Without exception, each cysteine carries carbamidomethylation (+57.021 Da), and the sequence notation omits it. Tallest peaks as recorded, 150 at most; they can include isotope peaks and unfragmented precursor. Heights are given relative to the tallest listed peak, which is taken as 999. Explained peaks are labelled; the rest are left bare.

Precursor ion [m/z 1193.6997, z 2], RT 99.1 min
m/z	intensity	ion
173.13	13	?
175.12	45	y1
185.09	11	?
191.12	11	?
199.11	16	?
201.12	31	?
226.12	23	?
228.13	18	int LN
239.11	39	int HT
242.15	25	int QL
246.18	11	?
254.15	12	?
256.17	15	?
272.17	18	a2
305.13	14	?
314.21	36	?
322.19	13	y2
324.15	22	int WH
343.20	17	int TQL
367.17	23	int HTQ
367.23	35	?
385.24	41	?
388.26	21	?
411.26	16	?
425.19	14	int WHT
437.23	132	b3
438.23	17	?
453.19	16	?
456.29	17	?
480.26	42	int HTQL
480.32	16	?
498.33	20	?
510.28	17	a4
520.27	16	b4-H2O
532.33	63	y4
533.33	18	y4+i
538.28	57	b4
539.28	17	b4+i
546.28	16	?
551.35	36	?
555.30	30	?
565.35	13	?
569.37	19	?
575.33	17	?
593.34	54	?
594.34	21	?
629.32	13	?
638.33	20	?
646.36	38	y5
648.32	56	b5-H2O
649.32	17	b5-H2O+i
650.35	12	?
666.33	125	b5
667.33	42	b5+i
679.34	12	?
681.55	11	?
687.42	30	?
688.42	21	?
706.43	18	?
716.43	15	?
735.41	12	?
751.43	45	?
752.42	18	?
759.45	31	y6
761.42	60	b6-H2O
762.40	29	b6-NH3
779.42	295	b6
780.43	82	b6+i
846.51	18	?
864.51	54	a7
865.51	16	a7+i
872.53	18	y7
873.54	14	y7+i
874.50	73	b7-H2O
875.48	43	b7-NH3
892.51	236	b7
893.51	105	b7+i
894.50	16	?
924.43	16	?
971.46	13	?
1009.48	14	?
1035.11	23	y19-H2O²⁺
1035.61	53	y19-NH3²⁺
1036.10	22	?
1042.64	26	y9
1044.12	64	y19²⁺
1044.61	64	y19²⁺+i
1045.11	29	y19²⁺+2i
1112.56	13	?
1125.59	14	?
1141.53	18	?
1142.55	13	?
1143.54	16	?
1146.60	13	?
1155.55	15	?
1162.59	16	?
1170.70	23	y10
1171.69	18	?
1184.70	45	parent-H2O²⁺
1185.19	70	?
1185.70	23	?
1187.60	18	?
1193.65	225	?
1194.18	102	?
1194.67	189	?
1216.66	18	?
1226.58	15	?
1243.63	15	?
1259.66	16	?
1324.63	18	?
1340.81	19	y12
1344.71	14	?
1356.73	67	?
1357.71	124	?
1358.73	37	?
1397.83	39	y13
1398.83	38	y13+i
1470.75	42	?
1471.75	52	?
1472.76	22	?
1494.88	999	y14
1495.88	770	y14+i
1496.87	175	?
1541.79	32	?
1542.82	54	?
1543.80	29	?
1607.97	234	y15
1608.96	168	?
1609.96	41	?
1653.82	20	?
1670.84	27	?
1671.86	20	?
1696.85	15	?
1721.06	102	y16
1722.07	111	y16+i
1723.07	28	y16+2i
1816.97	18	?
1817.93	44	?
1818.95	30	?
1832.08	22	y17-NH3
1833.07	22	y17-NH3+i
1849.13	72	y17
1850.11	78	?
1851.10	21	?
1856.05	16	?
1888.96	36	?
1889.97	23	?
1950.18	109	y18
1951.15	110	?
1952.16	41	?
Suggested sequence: IWHTQLLPGGLQGLILNPIFR
Certainty: confident
Modifications: none | Chemical formula: C114H180N30O26 | Calculated mass: 2385.3685 Da | Cleavages seen: 16 of 20 | Organism: Homo sapiens | Order not shown by the fragments: I1-W2, G10-L11, G13-L14, P18-I19

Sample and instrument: The biological source of the sample is Homo sapiens. Recorded for this sample: material: cells; extract: anti-Flag immunoprecipitation. The proteins had been digested by trypsin. Setup: Q Exactive HF, HCD.